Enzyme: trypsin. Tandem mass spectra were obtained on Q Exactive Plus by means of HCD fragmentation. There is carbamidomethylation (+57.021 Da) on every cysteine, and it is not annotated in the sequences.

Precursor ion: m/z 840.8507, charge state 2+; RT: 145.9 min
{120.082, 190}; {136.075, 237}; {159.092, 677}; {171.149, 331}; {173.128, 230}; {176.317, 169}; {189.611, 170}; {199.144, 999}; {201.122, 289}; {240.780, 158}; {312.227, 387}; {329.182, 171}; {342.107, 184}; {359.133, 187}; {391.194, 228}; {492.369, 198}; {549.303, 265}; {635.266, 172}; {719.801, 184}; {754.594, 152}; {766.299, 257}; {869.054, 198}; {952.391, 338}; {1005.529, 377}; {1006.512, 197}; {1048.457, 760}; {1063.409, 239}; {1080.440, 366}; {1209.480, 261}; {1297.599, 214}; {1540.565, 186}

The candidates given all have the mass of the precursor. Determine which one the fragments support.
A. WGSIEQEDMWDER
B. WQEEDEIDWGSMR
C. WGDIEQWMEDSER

Option: C; peptide: WGDIEQWMEDSER. How many b and y ions does each candidate match? 0 for A, 0 for B and 7 for C.

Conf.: almost certain
Fragment ions: y3 391.19, y5 635.27, y6 766.30, y7 952.39, y8 1080.44, y9 1209.48, b3 359.13, y8-17 1063.41, imm(W) 159.09